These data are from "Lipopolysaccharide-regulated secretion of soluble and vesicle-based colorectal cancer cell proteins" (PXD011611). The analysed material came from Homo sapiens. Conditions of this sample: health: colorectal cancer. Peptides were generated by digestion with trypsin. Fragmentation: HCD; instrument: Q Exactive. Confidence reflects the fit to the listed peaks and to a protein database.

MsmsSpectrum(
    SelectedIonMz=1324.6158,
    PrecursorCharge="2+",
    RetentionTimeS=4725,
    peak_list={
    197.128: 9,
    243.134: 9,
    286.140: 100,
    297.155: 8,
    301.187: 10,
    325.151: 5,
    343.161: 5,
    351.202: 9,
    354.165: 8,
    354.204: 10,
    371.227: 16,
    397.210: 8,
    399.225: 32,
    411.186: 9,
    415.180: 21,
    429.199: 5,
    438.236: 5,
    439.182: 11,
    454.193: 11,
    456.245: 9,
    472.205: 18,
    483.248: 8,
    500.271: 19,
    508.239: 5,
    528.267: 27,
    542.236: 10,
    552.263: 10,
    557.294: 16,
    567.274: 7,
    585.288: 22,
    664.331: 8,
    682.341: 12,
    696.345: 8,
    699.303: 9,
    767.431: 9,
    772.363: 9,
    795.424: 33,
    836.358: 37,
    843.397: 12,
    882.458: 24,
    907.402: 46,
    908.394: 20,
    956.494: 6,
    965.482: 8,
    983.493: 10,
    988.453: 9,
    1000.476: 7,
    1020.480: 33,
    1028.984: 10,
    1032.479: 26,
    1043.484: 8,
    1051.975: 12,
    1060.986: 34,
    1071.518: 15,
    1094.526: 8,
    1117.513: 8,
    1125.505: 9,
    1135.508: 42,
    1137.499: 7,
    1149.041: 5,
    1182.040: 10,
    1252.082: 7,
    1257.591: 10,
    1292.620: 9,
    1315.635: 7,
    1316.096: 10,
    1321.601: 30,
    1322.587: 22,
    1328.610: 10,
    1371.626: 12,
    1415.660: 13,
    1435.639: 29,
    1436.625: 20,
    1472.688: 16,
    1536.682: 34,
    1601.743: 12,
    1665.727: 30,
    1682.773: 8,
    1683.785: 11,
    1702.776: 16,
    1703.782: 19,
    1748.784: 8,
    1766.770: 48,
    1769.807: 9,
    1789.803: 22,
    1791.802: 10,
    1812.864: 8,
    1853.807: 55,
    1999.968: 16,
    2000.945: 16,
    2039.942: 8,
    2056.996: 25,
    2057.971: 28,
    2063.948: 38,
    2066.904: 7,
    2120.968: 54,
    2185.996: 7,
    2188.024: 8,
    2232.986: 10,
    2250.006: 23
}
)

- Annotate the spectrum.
  y4 (439.18), y5 (552.26), y6 (699.30), y7 (836.36), y8 (907.40), y9 (1020.48), y10 (1135.51), y11 (1321.60), y12 (1435.64), y13 (1536.68), y14 (1665.73), y15 (1766.77), y16 (1853.81), y18 (2063.95), y18 2+ (1032.48), y19 (2120.97), y19 2+ (1060.99), y20 (2250.01), y20 2+ (1125.51), y21 2+ (1182.04), b3 (286.14), b4 (399.23), b5 (528.27), b6 (585.29), b7 (682.34), b8 (795.42), b9 (882.46), b10 (983.49), b17 (1812.86), b21 2+ (1149.04), y7-CH4SO (772.36), y8-CH4SO (843.40), y10-CH4SO (1071.52), y10-H2O (1117.51), y11-CH4SO (1257.59), y12-CH4SO (1371.63), y13-CH4SO (1472.69), y15-CH4SO (1702.78), y16-CH4SO (1789.80), y18-CH4SO 2+ (1000.48), y19-CH4SO 2+ (1028.98), y19-H2O 2+ (1051.98), y20-CH4SO (2186.00), y20-NH3 (2232.99), b6-H2O (567.27), b7-H2O (664.33), b11-H2O (1094.53), a4 (371.23), a5 (500.27), a6 (557.29), a8 (767.43), precursor-CH4SO 2+ (1292.62), precursor-NH3 2+ (1316.10), int(EI) (243.13), int(IEGP) (397.21), int(EIEG) (429.20), y15-CH4SO 13C (1703.78)

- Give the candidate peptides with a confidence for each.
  {"GVEIEGPLSTETNWDIAHM[Oxidation]ISGFE": 0.99}

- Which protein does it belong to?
  Proteasome subunit beta type-4 (PSMB4, P28070), residues 241 to 264.

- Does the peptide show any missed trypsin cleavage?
  Missed sites: 0.

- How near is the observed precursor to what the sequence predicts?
  Error +2.2 ppm vs. calculated m/z 1324.6129.